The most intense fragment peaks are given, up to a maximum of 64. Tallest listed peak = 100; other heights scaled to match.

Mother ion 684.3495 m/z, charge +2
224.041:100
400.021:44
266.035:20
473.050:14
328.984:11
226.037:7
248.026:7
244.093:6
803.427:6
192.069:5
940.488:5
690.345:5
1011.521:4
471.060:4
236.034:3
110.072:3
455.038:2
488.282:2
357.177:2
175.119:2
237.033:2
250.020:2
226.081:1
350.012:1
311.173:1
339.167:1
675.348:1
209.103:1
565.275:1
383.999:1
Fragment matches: y1+ +R at 175.12, y4+ +EAL at 488.28, y6+ +SD at 690.35, y7+ +I at 803.43, y8+ +H at 940.49, y9+ +A at 1011.52, b2+ +EN at 244.09, b3+ +I at 357.18, b5+ +AH at 565.28, b2-H2O+ at 226.08, b3-H2O+ at 339.17, parent-H2O++ at 675.35, imm(H) at 110.07
Best hit: ENIAHISDEALR
Match probability: 90%
Other possibilities: none close
PTMs: none; Elemental formula: C57H94N18O21; Explained intensity: 15%; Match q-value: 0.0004; From protein: Dihydrofolate synthase/folylpolyglutamate synthase (folC, Q05865); Protein's organism: Bacillus subtilis; Precursor neutral mass: 1366.684 Da; Order taken from the database: E1-N2, S7-D8, E9-L11

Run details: The material is from Bacillus subtilis subsp. subtilis str. 168. The sample: strain: 168. Cleaved with trypsin. MS/MS acquired on Q Exactive.